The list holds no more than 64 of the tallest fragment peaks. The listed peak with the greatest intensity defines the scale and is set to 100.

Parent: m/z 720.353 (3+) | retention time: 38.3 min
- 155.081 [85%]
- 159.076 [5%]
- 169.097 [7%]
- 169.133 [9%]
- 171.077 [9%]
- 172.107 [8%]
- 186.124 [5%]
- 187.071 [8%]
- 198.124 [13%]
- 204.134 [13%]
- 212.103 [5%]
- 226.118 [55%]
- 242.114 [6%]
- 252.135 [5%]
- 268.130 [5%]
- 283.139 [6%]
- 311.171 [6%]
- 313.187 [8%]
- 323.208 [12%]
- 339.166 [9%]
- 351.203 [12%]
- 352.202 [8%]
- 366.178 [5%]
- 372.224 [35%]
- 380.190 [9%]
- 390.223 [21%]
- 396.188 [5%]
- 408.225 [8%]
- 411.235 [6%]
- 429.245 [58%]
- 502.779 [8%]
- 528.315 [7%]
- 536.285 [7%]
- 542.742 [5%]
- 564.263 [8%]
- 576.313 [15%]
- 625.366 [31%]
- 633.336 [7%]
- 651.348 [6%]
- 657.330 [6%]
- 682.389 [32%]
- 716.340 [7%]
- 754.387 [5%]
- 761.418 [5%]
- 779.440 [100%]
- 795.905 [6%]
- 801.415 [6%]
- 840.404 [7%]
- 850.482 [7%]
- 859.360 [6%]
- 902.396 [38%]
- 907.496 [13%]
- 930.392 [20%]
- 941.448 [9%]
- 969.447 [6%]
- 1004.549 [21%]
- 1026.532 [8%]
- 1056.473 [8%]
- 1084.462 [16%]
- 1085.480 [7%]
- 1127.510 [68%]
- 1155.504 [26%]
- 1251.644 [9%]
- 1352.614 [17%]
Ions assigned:
mz,ion
204.134,y2 +GK
372.224,y4 +PA
429.245,y5 +G
528.315,y6 +V
625.366,y7 +P
313.187,y7²⁺
682.389,y8 +G
779.440,y9 +P
390.223,y9²⁺
850.482,y10 +A
907.496,y11 +G
1004.549,y12 +P
502.779,y12²⁺
859.360,b10
930.392,b11 +A
1084.462,b13 +PG
1155.504,b14 +A
186.124,y2-H2O
902.396,a11
1056.473,a13
1127.510,a14
155.081,internal-GP
159.076,internal-TG
169.097,internal-AP
226.118,internal-PGA
242.114,internal-GPS
252.135,internal-GPP
283.139,internal-GAPG
311.171,internal-GPVG
339.166,internal-PSGP
351.203,internal-PGPV
380.190,internal-PGAPG
408.225,internal-PGPVG
Sequences that fit:
#1 GETGPSGPPGAPGAPGAPGPVGPAGK + a sodium ion in place of a proton (+21.982 Da) (site open) - 90%
Measured neutral mass: 2158.037 Da

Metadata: Experimental condition: organism: Homo sapiens; material: skin, forearm (sun-exposed); extract: insoluble ECM fraction (CNBr digest). The digest was prepared with trypsin. Mass spectrometer LTQ Orbitrap Velos, fragmentation HCD.